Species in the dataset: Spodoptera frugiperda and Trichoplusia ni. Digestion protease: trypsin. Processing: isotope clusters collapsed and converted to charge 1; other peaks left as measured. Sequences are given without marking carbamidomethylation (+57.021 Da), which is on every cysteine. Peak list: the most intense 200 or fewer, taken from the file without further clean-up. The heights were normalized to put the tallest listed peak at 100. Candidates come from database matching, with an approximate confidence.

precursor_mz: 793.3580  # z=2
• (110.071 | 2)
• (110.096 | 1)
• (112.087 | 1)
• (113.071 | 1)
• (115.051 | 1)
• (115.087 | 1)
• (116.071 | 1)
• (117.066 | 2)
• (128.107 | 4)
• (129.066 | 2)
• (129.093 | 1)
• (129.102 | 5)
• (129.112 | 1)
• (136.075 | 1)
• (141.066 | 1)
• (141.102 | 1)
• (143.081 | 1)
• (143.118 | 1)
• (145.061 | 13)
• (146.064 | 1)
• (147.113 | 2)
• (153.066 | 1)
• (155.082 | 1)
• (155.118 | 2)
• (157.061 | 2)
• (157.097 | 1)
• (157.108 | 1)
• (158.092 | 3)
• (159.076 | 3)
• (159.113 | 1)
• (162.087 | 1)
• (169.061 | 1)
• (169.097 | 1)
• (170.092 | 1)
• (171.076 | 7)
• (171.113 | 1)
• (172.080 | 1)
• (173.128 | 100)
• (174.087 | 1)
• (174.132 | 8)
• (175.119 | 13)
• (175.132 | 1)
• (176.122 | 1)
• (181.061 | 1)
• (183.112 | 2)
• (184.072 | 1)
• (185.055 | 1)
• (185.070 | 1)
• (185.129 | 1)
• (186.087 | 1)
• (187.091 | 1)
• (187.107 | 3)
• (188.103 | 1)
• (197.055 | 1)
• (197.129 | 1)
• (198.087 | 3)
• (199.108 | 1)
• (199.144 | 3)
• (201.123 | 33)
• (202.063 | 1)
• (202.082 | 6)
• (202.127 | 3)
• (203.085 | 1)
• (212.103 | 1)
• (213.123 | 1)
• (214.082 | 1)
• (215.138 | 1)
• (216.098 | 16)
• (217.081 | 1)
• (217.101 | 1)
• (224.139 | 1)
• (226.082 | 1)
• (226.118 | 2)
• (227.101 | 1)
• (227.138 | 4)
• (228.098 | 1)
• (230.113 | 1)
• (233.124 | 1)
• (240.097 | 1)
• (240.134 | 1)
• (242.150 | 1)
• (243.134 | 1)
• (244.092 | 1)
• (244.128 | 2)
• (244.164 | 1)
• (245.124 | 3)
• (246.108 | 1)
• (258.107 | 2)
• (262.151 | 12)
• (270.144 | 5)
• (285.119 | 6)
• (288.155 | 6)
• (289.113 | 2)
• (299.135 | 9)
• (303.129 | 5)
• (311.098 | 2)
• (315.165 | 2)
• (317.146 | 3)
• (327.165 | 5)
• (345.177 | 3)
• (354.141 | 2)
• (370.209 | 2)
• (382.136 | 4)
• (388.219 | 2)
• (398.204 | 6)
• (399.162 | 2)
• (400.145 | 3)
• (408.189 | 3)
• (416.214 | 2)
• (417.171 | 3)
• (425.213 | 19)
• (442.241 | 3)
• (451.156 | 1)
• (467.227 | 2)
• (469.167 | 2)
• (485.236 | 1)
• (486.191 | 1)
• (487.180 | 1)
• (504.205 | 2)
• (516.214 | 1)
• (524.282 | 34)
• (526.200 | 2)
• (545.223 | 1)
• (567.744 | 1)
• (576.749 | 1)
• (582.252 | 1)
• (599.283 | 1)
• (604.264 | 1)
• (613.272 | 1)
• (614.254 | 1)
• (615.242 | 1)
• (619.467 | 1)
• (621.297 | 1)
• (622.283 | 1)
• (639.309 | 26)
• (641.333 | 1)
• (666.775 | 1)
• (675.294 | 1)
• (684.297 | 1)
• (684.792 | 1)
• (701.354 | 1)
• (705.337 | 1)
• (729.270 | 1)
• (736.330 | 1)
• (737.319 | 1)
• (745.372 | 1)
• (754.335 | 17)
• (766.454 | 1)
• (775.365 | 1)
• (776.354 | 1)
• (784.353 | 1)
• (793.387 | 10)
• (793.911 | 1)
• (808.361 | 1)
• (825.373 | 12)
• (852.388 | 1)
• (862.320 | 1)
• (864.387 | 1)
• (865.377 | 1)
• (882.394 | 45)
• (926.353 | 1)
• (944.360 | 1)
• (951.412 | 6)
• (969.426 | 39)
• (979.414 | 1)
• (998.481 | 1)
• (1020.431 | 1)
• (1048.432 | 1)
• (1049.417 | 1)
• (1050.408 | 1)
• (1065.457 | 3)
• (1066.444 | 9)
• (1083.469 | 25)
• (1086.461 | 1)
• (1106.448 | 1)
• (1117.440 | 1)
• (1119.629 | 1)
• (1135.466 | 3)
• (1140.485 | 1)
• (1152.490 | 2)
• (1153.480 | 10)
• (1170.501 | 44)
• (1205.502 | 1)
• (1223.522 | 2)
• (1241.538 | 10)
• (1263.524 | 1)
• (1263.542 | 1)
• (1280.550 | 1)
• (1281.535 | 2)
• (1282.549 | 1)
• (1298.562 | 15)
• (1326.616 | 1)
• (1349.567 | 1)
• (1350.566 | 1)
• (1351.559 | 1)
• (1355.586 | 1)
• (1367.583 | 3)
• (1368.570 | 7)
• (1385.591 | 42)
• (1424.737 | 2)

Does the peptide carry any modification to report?
No modifications to list.

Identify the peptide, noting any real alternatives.
1) TVSGASNSGADDVYSR (prob. 99%)

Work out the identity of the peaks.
[(112.087, "R-NH3 immonium"), (117.066, "int SG-CO"), (129.066, "int GA"), (136.075, "Y immonium"), (141.066, "int AS-H2O"), (145.061, "int SG"), (146.064, "int SG isotope"), (157.108, "y1-H2O"), (158.092, "y1-NH3"), (159.076, "int AS"), (159.113, "int VS-CO"), (169.097, "int VS-H2O"), (173.128, "a2"), (174.087, "int SN-CO"), (174.132, "a2 isotope"), (175.119, "y1"), (176.122, "y1 isotope"), (183.112, "b2-H2O"), (184.072, "int SN-H2O"), (187.107, "int VS"), (198.087, "int SGA-H2O"), (201.123, "b2"), (202.082, "int SN"), (202.127, "b2 isotope"), (203.085, "int SN isotope"), (216.098, "int SGA"), (217.101, "int SGA isotope"), (226.118, "int VSG-H2O"), (244.092, "int GAD"), (244.128, "int VSG"), (245.124, "y2-NH3"), (262.151, "y2"), (270.144, "b3-H2O"), (288.155, "b3"), (289.113, "int SNS"), (303.129, "int SGAS"), (315.165, "int VSGA"), (327.165, "b4-H2O"), (345.177, "b4"), (388.219, "a5"), (398.204, "b5-H2O"), (408.189, "y3-NH3"), (416.214, "b5"), (425.213, "y3"), (485.236, "b6-H2O"), (524.282, "y4"), (576.749, "y11-H2O^2"), (599.283, "b7-H2O"), (621.297, "y5-H2O"), (622.283, "y5-NH3"), (639.309, "y5"), (684.297, "y14-H2O^2"), (684.792, "y14-NH3^2"), (736.330, "y6-H2O"), (754.335, "y6"), (784.353, "parent-H2O^2"), (825.373, "y7"), (864.387, "y8-H2O"), (882.394, "y8"), (951.412, "y9-H2O"), (969.426, "y9"), (1065.457, "y10-H2O"), (1066.444, "y10-NH3"), (1083.469, "y10"), (1152.490, "y11-H2O"), (1153.480, "y11-NH3"), (1170.501, "y11"), (1223.522, "y12-H2O"), (1241.538, "y12"), (1280.550, "y13-H2O"), (1281.535, "y13-NH3"), (1282.549, "y13-NH3 isotope"), (1298.562, "y13"), (1367.583, "y14-H2O"), (1368.570, "y14-NH3"), (1385.591, "y14")]